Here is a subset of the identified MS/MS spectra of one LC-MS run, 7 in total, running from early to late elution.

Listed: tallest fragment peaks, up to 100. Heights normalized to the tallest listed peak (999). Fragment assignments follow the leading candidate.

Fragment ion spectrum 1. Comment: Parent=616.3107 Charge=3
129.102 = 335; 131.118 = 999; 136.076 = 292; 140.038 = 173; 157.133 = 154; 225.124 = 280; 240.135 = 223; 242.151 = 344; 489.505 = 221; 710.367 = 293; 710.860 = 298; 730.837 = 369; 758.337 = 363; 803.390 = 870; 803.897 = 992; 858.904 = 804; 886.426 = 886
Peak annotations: 758.337 (y6) | 886.426 (y7) | 710.367 (y11 2+) | 803.390 (y13 2+) | 242.151 (b2) | 129.102 (y1-H2O) | 858.904 (y14-NH3 2+) | 225.124 (b2-NH3) | 136.076 (immonium Y) | 803.897 (y13 2+ M+1)
Candidate: LQADYEKLKSEEHEK [fairly high, 90%]
Elemental formula: C80H127N21O29
Error: -0.3 ppm

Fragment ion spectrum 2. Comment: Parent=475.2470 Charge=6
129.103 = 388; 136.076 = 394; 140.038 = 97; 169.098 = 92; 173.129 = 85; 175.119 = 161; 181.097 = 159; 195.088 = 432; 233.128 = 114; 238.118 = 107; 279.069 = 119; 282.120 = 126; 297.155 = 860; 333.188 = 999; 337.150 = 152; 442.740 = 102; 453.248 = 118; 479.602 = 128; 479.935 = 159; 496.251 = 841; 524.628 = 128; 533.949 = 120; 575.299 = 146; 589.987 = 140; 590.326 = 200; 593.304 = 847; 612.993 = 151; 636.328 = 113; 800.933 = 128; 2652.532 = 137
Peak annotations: 175.119 (y1) | 333.188 (y3) | 496.251 (y4) | 593.304 (y5) | 297.155 (y5 2+) | 195.088 (b2) | 282.120 (b3) | 479.602 (b14 3+) | 589.987 (b17 3+) | 575.299 (y5-H2O) | 169.098 (int. PA) | 136.076 (immonium Y) | 479.935 (b14 3+ M+1) | 590.326 (b17 3+ M+1)
Candidate: GHSAQIAKPVRPGHYPASSPTNPYGTR [fairly high, 90%]
Elemental formula: C125H192N40O37
Error: +0.4 ppm

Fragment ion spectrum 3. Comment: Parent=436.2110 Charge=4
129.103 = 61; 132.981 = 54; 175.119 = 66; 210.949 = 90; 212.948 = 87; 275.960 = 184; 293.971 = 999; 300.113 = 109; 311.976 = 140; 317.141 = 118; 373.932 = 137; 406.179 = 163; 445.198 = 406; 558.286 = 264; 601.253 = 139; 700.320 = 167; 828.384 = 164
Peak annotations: 175.119 (y1) | 601.253 (y4) | 700.320 (y5) | 828.384 (y6) | 317.141 (b2) | 445.198 (b3) | 558.286 (b4) | 406.179 (y6-NH3 2+) | 300.113 (b2-NH3)
Candidate: C[Carbamidomethyl]RQLENLQVEC[Carbamidomethyl]HR [high, 99%]
Elemental formula: C69H116N26O23S2
Error: +0.1 ppm

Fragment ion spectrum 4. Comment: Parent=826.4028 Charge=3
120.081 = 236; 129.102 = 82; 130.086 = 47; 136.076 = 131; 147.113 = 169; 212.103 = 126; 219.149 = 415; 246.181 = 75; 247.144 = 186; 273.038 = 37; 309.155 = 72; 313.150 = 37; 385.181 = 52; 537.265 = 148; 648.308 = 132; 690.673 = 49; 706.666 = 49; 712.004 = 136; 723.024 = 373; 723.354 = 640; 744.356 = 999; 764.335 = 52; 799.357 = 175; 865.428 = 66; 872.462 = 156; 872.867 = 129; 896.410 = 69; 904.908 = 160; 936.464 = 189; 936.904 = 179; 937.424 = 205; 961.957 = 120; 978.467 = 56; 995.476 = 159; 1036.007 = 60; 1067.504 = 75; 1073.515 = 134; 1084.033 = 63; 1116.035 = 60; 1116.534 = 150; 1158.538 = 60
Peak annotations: 147.113 (y1) | 246.181 (y2) | 865.428 (y7) | 936.464 (y8) | 1073.515 (y9) | 537.265 (y9 2+) | 961.957 (y16 2+) | 1067.504 (y18 2+) | 712.004 (y18 3+) | 1116.035 (y19 2+) | 744.356 (y19 3+) | 247.144 (b2) | 129.102 (y1-H2O) | 130.086 (y1-NH3) | 872.462 (y8-CH4SO) | 1084.033 (y19-CH4SO 2+) | 219.149 (a2) | 309.155 (int. PPN) | 313.150 (int. PNT) | 120.081 (immonium F) | 136.076 (immonium Y) | 1116.534 (y19 2+ M+1)
Candidate: VFPPNTTQEQVYHAC[Carbamidomethyl]AM[Oxidation]QIVK [fairly high, 90%]
Elemental formula: C109H169N29O33S2
Error: -0.5 ppm

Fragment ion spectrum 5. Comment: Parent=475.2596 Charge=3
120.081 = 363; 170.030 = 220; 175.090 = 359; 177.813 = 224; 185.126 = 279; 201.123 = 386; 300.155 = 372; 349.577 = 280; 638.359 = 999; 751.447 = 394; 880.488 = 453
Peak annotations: 638.359 (y5) | 751.447 (y6) | 880.488 (y7) | 185.126 (b2) | 300.155 (int. ALD)
Candidate: LALDMEIATYRK [fairly high, 90%]
Elemental formula: C63H106N16O19S
Error: +2.0 ppm

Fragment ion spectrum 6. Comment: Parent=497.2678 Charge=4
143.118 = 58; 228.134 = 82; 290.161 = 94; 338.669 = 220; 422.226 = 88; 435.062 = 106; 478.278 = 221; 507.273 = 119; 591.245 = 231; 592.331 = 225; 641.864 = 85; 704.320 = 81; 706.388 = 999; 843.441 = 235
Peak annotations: 706.388 (y6) | 843.441 (y7) | 422.226 (y7 2+) | 507.273 (y9 2+) | 592.331 (y11 2+) | 641.864 (y12 2+) | 591.245 (b5) | 704.320 (b6) | 228.134 (int. GLG)
Candidate: AKEM[Oxidation]DLVGLGLHPLFSSR [fairly high, 90%]
Elemental formula: C88H144N24O26S
Error: +0.8 ppm

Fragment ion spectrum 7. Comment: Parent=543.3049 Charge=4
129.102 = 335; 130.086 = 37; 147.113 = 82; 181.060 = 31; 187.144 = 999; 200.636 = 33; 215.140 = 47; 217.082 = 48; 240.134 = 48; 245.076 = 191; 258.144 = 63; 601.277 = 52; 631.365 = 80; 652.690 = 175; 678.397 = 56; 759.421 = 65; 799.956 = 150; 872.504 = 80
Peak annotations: 147.113 (y1) | 631.365 (y5) | 759.421 (y6) | 872.504 (y7) | 678.397 (y11 2+) | 799.956 (y13 2+) | 652.690 (y16 3+) | 215.140 (b2) | 129.102 (y1-H2O) | 130.086 (y1-NH3) | 258.144 (y2-H2O) | 187.144 (a2) | 217.082 (int. DE-CO) | 245.076 (int. DE)
Candidate: TIDELKDLNQKLQLELEK [fairly high, 90%]
Elemental formula: C95H164N24O33
Error: +0.6 ppm

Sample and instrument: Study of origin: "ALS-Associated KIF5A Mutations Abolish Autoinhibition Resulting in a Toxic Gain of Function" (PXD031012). Taxon: Homo sapiens. Anti-V5 immunoprecipitation from transfected SK-N-AS lysates, soft elution, short SDS-PAGE, in-gel trypsin digestion; nanoAcquity C18 nanoLC, 90 min gradient, Q Exactive positive ESI, top-10 DDA with HCD. The protein sample was treated with trypsin for digestion.